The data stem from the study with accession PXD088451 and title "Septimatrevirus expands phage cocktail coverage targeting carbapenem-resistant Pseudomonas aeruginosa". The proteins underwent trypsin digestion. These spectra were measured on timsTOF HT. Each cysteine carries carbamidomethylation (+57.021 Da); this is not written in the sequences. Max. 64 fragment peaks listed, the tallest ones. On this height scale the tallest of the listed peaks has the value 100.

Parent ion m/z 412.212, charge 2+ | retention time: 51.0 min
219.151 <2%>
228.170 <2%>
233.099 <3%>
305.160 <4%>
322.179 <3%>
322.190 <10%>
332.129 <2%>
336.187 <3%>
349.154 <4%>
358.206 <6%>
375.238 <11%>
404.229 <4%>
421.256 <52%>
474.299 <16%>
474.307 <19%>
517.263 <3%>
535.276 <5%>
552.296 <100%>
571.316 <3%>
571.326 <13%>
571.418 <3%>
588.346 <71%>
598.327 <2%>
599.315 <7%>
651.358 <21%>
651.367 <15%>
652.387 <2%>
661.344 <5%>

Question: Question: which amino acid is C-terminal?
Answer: Residue: arginine (R).

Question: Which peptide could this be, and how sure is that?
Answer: GDVMVFR
Confidence in the match: 0.99

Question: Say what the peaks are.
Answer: 305.16 is y2-NH3 | 322.19 is y2 | 404.23 is y3-NH3 | 421.26 is y3 | 535.28 is y4-NH3 | 552.30 is y4 | 651.37 is y5

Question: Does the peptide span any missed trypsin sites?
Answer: Count: 0.